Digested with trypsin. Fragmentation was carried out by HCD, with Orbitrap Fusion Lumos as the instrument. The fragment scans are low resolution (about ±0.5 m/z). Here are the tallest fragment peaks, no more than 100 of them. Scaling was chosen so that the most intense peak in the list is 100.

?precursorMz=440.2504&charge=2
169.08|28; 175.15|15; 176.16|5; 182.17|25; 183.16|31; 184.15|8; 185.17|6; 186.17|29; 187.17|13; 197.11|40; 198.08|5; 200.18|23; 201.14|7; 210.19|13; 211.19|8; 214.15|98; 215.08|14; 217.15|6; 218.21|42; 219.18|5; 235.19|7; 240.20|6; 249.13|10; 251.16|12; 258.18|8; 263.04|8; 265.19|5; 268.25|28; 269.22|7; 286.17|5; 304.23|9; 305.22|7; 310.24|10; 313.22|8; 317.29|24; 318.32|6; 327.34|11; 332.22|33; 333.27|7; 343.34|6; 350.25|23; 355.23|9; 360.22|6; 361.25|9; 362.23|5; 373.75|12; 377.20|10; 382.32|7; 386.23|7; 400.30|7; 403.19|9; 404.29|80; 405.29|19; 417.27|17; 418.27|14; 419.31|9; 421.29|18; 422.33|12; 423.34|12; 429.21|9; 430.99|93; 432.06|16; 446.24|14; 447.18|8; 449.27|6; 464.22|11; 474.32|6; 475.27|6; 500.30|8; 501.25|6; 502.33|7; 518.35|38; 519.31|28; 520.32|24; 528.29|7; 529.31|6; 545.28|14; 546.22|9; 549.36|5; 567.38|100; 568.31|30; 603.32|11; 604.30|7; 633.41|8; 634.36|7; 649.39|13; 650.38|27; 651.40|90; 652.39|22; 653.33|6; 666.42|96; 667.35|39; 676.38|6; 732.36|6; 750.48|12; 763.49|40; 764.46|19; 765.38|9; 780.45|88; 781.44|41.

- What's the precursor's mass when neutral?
  Evaluating 2 × (m/z − 1.00728) gives 878.486 Da.

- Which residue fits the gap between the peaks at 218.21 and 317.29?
  A gap of 99.08 fits valine (V), residue mass 99.07.

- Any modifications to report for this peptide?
  No, there is none to report.

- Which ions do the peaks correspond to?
  a2: 186.17
b2-17: 197.11
y2-18: 200.18
b2: 214.15
y2: 218.21
b3: 313.22
y3: 317.29
y4-18: 386.23
y4: 404.29
y4 isotope: 405.29
precursor-18^2: 430.99
b5-18: 545.28
y5-18: 549.36
y5: 567.38
y5 isotope: 568.31
y6-17: 649.39
y6: 666.42
y6 isotope: 667.35
y7: 780.45
y7 isotope: 781.44

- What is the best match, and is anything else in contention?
  VNVYSVAK
Reliability: 99%
Competing matches: none found

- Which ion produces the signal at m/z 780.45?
  m/z 780.45 is identified as y7, representing the last 7 residues (NVYSVAK), charge 1+.

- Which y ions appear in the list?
  y2, y3, y4, y5, y6 and y7.